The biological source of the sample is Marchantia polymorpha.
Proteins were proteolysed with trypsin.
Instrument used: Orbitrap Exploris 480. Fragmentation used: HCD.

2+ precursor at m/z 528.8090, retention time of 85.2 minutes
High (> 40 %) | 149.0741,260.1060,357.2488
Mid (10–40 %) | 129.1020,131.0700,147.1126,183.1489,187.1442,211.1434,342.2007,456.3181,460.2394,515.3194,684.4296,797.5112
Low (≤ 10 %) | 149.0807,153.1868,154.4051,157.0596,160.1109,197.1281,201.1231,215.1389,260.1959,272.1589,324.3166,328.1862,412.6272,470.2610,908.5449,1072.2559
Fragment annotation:
147.1126: y1 +K
260.1959: y2 +I
357.2488: y3 +P
456.3181: y4 +V
684.4296: y6 +DI
797.5112: y7 +L
260.1060: b2 +MQ
129.1020: y1-H2O
908.5449: y8-NH3
183.1489: internal PI-CO
197.1281: internal VP
211.1434: internal PI
328.1862: internal DIV
342.2007: internal LDI
470.2610: internal QLDI
Possible sequences: {"MQLDIVPIK": "99%"}
Formula: C48H85N11O13S | Precursor mass error: -1.4 ppm | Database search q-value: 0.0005 | Residues whose order the peaks leave open: M1-Q2, D4-I5